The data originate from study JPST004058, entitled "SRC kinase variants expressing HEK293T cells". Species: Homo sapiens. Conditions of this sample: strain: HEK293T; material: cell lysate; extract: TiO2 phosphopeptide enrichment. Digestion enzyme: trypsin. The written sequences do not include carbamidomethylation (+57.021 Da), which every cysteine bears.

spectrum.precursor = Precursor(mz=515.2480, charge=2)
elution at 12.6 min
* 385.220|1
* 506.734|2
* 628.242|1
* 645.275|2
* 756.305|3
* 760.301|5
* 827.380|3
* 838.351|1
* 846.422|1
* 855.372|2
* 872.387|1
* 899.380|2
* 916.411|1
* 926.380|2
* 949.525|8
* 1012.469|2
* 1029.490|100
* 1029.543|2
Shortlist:
#1 LRDY[Phospho]QVR (confidence 99%)
Mods: phosphorylation on Y4
Elemental formula: C41H69N14O15P
Bonds covered: 6 of 6
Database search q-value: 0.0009
Protein's organism: Homo sapiens
Neutral mass: 1028.481 Da
Order taken from the database: none
Labelled peaks:
385.22 b3
506.73 p-17^2+
628.24 b4
645.28 y4
756.31 b5
760.30 y5
827.38 a6
838.35 b6-17
855.37 b6
899.38 y6-17
916.41 y6
1029.49 p